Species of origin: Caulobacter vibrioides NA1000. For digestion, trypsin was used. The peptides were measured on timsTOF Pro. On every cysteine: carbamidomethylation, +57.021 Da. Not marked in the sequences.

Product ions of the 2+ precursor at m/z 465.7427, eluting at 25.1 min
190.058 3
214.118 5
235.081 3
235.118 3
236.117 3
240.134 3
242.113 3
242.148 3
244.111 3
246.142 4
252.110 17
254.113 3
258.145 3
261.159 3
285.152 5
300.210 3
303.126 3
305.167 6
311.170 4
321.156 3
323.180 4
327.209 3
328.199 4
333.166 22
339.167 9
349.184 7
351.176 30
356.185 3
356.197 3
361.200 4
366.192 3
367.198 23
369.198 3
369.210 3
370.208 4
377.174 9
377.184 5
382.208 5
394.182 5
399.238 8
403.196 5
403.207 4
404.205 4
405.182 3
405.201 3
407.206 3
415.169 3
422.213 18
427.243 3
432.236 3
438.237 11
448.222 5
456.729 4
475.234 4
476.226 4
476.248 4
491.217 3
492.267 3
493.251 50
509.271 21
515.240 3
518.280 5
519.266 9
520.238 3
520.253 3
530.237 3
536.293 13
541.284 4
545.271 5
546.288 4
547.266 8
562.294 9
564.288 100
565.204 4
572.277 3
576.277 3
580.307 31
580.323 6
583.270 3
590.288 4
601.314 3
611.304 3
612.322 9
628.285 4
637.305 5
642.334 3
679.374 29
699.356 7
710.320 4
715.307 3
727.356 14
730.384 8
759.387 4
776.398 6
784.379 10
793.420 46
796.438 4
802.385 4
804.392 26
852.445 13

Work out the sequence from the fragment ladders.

Neutral precursor mass: 929.471 Da, from m/z 465.7427 at charge 2+.

y ladder, read from the C-terminal end, beginning with water plus a proton (19.018):
y 367.198: +348.180 = a gap (residues unknown)
y 438.237: +71.039 = A
y 509.271: +71.034 = A
y 580.307: +71.036 = A
y 679.374: +99.067 = V
y 793.420: +114.046 = N
The gap from the last y ion to the whole peptide (MH+) is 137.06, which corresponds to H

For the b series, read from the N-terminus and start from a proton (1.007):
b2 252.110: +251.103 = a mass that would fit H + N
b3 351.176: +99.066 = V
b4 422.213: +71.037 = A
b5 493.251: +71.038 = A
b6 564.288: +71.037 = A
b7 727.356: +163.068 = Y
b8 784.379: +57.023 = G
Last b ion to whole peptide (MH+, less water): 128.09 = K

The assignment is HNVAAAYGK, and calculation gives its mass as 929.472 Da.

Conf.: almost certain
Peaks accounted for:
  214.118 internal NV
  235.081 b2-NH3
  242.148 internal VAA
  252.110 b2
  323.180 a3
  333.166 b3-H2O
  349.184 y3-H2O
  351.176 b3
  367.198 y3
  377.184 internal AAAY
  404.205 b4-H2O
  405.182 b4-NH3
  422.213 b4
  438.237 y4
  456.729 precursor-H2O^2+
  475.234 b5-H2O
  476.226 b5-NH3
  493.251 b5
  509.271 y5
  536.293 a6
  546.288 b6-H2O
  547.266 b6-NH3
  564.288 b6
  580.307 y6
  679.374 y7
  699.356 a7
  710.320 b7-NH3
  727.356 b7
  776.398 y8-NH3
  784.379 b8
  793.420 y8